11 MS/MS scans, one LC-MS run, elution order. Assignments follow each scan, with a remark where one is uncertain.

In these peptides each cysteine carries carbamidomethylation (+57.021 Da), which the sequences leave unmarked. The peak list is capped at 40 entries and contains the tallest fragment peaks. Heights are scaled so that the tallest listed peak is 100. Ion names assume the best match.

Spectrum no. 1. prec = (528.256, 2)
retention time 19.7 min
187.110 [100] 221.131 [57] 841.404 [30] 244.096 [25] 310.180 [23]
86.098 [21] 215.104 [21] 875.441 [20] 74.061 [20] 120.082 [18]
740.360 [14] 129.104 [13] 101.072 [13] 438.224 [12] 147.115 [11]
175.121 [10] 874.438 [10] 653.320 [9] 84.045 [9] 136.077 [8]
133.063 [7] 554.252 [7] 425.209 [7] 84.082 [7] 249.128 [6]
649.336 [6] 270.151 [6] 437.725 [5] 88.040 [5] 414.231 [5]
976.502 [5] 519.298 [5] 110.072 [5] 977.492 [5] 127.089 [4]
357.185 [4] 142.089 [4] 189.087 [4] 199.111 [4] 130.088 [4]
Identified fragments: 147.115 -> y1 +K, 310.180 -> y2 +Y, 425.209 -> y3 +D, 554.252 -> y4 +E, 653.320 -> y5 +V, 740.360 -> y6 +S, 841.404 -> y7 +T, 215.104 -> b2 +DV, 129.104 -> y1-H2O, 130.088 -> y1-NH3, 88.040 -> a1, 187.110 -> a2, 74.061 -> Imm-T, 84.045 -> Imm-E-H2O, 84.082 -> Imm-K-NH3, 136.077 -> Imm-Y
What it could be:
1. DVTSVEDYK	almost certain
Share of listed intensity explained: 52%

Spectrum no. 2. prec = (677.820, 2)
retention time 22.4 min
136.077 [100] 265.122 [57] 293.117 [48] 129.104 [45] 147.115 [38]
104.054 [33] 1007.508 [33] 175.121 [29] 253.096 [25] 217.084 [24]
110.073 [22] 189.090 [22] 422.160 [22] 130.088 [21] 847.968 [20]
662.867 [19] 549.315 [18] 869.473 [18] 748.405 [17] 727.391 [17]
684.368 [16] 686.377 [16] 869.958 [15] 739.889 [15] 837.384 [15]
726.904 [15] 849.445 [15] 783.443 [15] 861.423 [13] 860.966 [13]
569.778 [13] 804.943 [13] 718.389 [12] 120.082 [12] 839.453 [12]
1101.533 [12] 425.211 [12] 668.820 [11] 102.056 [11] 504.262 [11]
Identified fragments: 147.115 -> y1 +K, 549.315 -> y5, 686.377 -> y6 +H, 849.445 -> y7 +Y, 1007.508 -> y9 +GT, 504.262 -> y9++, 569.778 -> y10++ +M, 217.084 -> b2 +DT, 129.104 -> y1-H2O, 130.088 -> y1-NH3, 189.090 -> a2, 668.820 -> precursor-H2O++, 265.122 -> int TY, 104.054 -> Imm-M, 110.073 -> Imm-H, 136.077 -> Imm-Y
What it could be:
1. DTMGTYHGMTLK	almost certain
Share of listed intensity explained: 53%

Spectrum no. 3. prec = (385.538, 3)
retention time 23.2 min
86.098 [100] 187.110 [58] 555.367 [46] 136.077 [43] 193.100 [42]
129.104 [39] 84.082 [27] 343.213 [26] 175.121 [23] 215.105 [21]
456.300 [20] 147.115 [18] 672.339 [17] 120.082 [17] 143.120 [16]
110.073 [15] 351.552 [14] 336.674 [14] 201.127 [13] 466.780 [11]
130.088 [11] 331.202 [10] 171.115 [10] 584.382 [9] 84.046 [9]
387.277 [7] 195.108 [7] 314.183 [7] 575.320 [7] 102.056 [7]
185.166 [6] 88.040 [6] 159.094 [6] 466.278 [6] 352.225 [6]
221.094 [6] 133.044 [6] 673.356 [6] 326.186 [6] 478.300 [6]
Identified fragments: no assignments
What it could be: no confident match

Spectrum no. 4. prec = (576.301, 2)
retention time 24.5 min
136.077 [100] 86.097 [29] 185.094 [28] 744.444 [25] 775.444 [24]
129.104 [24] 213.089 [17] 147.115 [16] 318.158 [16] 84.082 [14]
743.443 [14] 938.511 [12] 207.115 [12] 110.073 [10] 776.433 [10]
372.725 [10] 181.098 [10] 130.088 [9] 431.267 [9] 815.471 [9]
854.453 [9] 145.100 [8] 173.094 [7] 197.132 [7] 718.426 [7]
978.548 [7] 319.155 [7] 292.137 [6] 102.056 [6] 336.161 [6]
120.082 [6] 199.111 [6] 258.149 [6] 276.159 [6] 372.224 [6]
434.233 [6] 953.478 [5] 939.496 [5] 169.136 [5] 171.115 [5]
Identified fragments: 147.115 -> y1 +K, 276.159 -> y2 +E, 953.478 -> y8, 199.111 -> b2 +TP, 129.104 -> y1-H2O, 130.088 -> y1-NH3, 258.149 -> y2-H2O, 181.098 -> b2-H2O, 171.115 -> a2, 84.082 -> Imm-K-NH3, 86.097 -> Imm-L/I, 102.056 -> Imm-E, 136.077 -> Imm-Y
What it could be:
1. TPAQYALMEK	about even

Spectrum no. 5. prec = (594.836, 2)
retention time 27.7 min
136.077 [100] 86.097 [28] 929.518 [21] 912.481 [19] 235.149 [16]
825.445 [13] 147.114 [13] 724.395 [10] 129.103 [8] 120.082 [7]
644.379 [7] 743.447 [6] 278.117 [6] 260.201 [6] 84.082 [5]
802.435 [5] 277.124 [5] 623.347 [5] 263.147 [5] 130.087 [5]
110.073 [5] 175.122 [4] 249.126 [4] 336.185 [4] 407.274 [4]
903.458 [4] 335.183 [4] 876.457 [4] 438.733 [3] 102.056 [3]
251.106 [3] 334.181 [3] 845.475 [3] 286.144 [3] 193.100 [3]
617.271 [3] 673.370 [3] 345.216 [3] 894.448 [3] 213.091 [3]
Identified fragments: 147.114 -> y1 +K, 260.201 -> y2 +L, 845.475 -> y7, 129.103 -> y1-H2O, 130.087 -> y1-NH3, 213.091 -> b2-H2O, 102.056 -> a1, 84.082 -> Imm-K-NH3, 86.097 -> Imm-L/I
What it could be:
1. ETIETINQLK	about even

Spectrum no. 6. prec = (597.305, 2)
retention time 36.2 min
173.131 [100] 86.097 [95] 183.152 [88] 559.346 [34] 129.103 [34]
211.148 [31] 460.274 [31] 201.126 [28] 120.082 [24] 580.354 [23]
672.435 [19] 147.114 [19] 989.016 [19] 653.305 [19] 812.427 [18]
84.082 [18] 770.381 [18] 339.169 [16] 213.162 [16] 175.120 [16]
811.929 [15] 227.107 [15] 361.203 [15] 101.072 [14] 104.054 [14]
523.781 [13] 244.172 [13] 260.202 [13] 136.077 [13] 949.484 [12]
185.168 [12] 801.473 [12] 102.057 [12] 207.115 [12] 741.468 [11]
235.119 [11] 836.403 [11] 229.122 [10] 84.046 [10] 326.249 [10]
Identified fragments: 147.114 -> y1 +K, 129.103 -> y1-H2O, 770.381 -> b7-H2O, 84.046 -> Imm-Q-NH3, 84.082 -> Imm-K-NH3, 86.097 -> Imm-L/I, 101.072 -> Imm-Q, 104.054 -> Imm-M
What it could be:
1. MGQMQVLQMK	less likely

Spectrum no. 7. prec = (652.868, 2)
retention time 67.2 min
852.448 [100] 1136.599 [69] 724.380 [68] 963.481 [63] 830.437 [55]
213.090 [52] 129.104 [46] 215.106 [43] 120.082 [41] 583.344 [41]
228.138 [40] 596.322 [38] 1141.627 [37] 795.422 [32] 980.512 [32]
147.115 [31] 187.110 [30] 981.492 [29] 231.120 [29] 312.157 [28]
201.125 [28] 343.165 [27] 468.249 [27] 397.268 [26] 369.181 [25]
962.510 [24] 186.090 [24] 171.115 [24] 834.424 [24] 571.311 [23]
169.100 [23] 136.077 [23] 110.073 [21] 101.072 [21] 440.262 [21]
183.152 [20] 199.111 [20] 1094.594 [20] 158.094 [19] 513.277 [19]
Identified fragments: 147.115 -> y1 +K, 1094.594 -> y9, 596.322 -> y10++ +P, 129.104 -> y1-H2O, 183.152 -> a2, 136.077 -> Imm-Y
What it could be:
1. LPTDYLVEINK	about even

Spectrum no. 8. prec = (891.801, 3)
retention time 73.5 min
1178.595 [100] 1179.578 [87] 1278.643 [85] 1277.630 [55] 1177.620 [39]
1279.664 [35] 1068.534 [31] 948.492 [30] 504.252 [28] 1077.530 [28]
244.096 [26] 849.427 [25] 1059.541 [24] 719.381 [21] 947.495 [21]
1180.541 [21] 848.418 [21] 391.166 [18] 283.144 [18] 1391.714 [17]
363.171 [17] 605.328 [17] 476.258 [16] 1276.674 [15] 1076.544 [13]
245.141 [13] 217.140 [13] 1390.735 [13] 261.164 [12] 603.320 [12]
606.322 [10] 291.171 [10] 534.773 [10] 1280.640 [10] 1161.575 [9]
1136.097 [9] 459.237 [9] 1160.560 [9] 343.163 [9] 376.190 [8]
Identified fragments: no assignments
What it could be: no confident match

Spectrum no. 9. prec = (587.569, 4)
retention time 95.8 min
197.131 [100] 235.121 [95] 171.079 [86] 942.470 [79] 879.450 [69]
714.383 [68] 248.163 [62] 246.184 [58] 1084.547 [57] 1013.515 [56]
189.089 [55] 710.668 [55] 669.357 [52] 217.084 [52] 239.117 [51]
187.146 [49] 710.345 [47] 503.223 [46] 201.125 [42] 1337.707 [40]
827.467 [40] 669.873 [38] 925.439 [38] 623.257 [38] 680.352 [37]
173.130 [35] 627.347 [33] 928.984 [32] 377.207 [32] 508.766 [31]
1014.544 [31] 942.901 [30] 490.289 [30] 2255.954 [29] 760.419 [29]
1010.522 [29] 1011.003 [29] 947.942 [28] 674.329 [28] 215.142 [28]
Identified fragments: 248.163 -> y2 +TK, 377.207 -> y3 +E, 490.289 -> y4 +I, 627.347 -> y5 +H, 714.383 -> y6 +S, 827.467 -> y7 +L, 1013.515 -> y9 +AD, 1084.547 -> y10 +A, 1337.707 -> y13 +PGV, 669.357 -> y13++, 928.984 -> y18++, 215.142 -> b2 +LT, 1010.522 -> b9, 197.131 -> b2-H2O, 187.146 -> a2
What it could be:
1. LTLYD(-h2o)IAHTPGVAADLSHIETK	about even
2. LTLYDIAHT(-h2o)PGVAADLSHIETK	about even

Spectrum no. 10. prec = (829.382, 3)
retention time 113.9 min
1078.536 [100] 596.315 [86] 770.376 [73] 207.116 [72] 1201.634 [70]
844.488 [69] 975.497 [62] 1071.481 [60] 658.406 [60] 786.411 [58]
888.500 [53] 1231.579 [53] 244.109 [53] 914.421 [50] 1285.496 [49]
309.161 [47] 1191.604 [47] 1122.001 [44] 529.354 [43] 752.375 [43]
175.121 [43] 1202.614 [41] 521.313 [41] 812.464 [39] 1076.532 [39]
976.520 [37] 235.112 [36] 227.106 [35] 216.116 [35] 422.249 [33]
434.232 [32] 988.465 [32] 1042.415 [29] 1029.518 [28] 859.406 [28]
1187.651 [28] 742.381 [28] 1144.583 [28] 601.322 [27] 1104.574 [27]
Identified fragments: 175.121 -> y1 +R, 529.354 -> y4 +LLQ, 844.488 -> y6 +WE, 975.497 -> y7 +M, 914.421 -> y15++, 1071.481 -> y18++ +GQE, 1122.001 -> y19++ +T, 244.109 -> b2 +GW, 859.406 -> b8, 216.116 -> a2
What it could be:
1. GWTGQESLSDSDPEMWELLQR with a sodium ion in place of a proton (+21.982 Da) (unlocalised)	about even

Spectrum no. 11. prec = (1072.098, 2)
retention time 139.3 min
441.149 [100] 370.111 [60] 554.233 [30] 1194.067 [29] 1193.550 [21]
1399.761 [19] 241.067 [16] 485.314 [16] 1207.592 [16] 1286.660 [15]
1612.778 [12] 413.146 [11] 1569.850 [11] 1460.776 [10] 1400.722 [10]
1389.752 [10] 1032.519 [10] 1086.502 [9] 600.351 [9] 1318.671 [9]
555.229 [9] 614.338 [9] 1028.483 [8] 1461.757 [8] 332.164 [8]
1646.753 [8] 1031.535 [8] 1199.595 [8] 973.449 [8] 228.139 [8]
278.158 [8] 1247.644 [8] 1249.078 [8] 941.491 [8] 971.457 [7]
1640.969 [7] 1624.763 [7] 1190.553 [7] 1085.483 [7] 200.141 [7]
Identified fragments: 600.351 -> y6, 1247.644 -> y12, 1318.671 -> y13 +A, 1460.776 -> y15 +AA
What it could be:
1. SAAGIGLLAAATQSLSMPASLGR	about even

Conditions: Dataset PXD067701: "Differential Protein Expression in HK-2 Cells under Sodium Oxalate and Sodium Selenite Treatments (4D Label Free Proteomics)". The analysed material came from Homo sapiens. Conditions of this sample: strain: HK-2; material: cells; treatment: sodium oxalate. enzyme=trypsin. Peptides were fragmented with HCD and the spectra were recorded on Q Exactive.